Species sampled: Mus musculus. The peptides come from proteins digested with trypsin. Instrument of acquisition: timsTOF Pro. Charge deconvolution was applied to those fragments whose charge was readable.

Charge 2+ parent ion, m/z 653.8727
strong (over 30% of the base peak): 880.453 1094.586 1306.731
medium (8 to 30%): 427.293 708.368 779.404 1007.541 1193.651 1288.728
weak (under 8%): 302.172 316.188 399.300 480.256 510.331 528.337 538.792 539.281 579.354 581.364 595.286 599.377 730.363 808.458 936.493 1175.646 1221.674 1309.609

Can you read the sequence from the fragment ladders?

Neutral precursor mass: 1305.731 Da, from m/z 653.8727 at charge 2+.

Starting from water plus a proton (19.018), the y series reads from the C-terminus:
y 480.256: +461.238 = an open gap
y 595.286: +115.030 = D
y 708.368: +113.082 = L/I
y 779.404: +71.036 = A
y 880.453: +101.049 = T
y 1094.586: +214.133 = possibly L/I + T
y 1193.651: +99.065 = V
How far from the last y ion to MH+? 113.09 = L/I

b-ion series, N-terminus onward, starting at 1.007 (a proton):
b 427.293: +426.286 = an open gap
b 528.337: +101.044 = T
b 599.377: +71.040 = A

What the steps support is LV{214.133}TALD{461.238}; they leave the rest open. Each L may be isoleucine.

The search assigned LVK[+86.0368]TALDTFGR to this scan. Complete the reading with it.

K[+86.0368] accounts for the 214.133 gap (calc. 214.132).
TFGR accounts for the 461.238 gap (calc. 461.239).
Its calculated mass is 1305.729 Da, and the precursor gives 1305.731.

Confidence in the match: fairly confident
Ions assigned: 1306.73: precursor | 1094.59: y9 | 880.45: y8 | 779.40: y7 | 427.29: b3 | 708.37: y6 | 1193.65: y10 | 595.29: y5 | 528.34: b4 | 480.26: y4 | 581.36: b5-H2O | 538.79: y9-H2O++ | 510.33: b4-H2O | 1175.65: y10-H2O | 599.38: b5 | 539.28: y9-NH3++ | 316.19: int. K[+86.0368]T | 399.30: a3